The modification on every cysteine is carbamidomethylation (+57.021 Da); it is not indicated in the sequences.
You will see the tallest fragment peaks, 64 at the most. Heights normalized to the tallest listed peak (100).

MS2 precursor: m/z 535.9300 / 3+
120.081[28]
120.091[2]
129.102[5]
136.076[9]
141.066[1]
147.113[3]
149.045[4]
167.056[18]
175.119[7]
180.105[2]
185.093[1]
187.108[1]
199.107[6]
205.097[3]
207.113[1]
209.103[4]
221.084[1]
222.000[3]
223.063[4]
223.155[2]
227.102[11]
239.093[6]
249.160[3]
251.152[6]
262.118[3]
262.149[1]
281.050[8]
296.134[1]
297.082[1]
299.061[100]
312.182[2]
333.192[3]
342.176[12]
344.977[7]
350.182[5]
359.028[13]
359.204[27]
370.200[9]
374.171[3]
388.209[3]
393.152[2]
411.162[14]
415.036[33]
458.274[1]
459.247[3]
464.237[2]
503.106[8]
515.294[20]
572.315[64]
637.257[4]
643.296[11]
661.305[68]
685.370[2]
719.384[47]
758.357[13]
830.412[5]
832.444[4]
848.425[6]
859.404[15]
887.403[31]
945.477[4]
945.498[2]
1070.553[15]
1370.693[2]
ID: HLHASDPEFGGVPSR
Est. probability: 99%
Lower-ranked matches: none
Modified residues: none
Elemental formula: C70H104N22O22
Precursor error: -0.9 ppm
Matched intensity: 61%
Cleavages seen: 12 of 14
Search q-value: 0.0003
From protein: Amino acid permease/ SLC12A domain-containing protein (SMACR_09625, A0A8S8ZFP5)
Taxon: Sordaria macrospora
Order not fixed by the main ion series: H1-L2, S5-D6
Annotation: 175.119 y(1) +R, 262.149 y(2) +S, 359.204 y(3) +P, 180.105 y(3)(2+), 458.274 y(4) +V, 515.294 y(5) +G, 572.315 y(6) +G, 719.384 y(7) +F, 848.425 y(8) +E, 945.477 y(9) +P, 251.152 b(2) +HL, 388.209 b(3) +H, 459.247 b(4) +A, 661.305 b(6) +SD, 758.357 b(7) +P, 887.403 b(8) +E, 342.176 y(3)-NH3, 830.412 y(8)-H2O, 464.237 y(9)-H2O(2+), 370.200 b(3)-H2O, 643.296 b(6)-H2O, 223.155 a(2), 859.404 a(8), 185.093 internal PS, 199.107 internal PE-CO, 205.097 internal FG, 209.103 internal HA, 227.102 internal PE, 262.118 internal FGG, 296.134 internal HAS, 374.171 internal PEF, 411.162 internal HASD, 120.081 imm F

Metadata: Species of origin: Sordaria macrospora. Sample details: material: mycelium; medium: biomalt maize medium (BMM), liquid; time: 3 days growth; extract: anti-TagRFP-T pulldown, in-gel tryptic digest. Protein digestion was performed with trypsin. The data come from Q Exactive HF. The peak lists were processed by MaxQuant, which moves fragments of known charge to their 1+ m/z.